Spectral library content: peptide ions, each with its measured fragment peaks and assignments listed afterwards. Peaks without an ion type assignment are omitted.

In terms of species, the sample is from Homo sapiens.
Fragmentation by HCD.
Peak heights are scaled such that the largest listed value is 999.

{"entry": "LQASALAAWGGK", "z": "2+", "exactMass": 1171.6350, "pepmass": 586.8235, "mass": [129.102,147.113,159.092,204.134,225.123,242.150,256.165,261.155,313.187,343.197,447.234,518.271,521.277,589.309,702.393,773.430,860.461,931.499,1042.528], "RelativeIntensity": [118,122,100,140,430,999,86,546,198,156,863,587,203,577,307,225,424,822,160], "ion": ["y1-H2O","y1","imm W","y2","b2-NH3","b2","internal-ALA","y3","b3","internal-ASAL","y4","y5","y11-H2O++","y6","y7","y8","y9","y10","y11-NH3"]}
Conf.: 0.99

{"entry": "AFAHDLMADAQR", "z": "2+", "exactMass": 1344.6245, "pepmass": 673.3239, "mass": [110.072,120.082,175.120,181.109,191.119,209.105,219.114,253.095,286.149,324.132,374.218,489.249,528.753,542.243,560.281,655.321,691.326,804.410,919.442,1056.498,1127.520], "RelativeIntensity": [744,400,313,238,356,309,264,435,62,303,999,102,339,233,421,74,425,865,958,233,129], "ion": ["imm H","imm F","y1","internal-AH-CO","a2","internal-AH","b2","internal-HD","y2-NH3","internal-AHD","y3","y4","y9++","b5","y5","b6","y6","y7","y8","y9","y10"]}
Conf.: 0.99